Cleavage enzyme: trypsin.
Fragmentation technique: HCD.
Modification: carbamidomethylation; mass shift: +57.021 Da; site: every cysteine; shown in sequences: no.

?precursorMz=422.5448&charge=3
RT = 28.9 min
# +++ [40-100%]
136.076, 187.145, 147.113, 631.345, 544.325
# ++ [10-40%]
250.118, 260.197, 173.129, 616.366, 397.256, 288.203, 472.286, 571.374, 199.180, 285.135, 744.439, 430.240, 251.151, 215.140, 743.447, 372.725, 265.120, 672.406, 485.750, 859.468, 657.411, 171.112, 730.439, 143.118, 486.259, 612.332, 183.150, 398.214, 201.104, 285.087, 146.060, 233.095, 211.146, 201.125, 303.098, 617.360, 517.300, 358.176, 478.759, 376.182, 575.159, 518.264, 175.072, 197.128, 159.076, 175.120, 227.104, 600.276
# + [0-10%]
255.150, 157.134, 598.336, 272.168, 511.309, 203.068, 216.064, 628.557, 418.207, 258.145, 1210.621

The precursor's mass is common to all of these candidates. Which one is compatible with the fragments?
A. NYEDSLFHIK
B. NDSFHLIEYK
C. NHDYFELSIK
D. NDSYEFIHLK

It's A: NYEDSLFHIK. How many b and y ions match? 9 for A, 1 for B, 2 for C and 4 for D.

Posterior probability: 99%
Peak assignments:
  136.076 immonium Y
  147.113 y1
  250.118 a2
  260.197 y2
  372.725 y6^2
  397.256 y3
  430.240 y7^2
  485.750 y8-18^2
  544.325 y4
  657.411 y5
  744.439 y6
  859.468 y7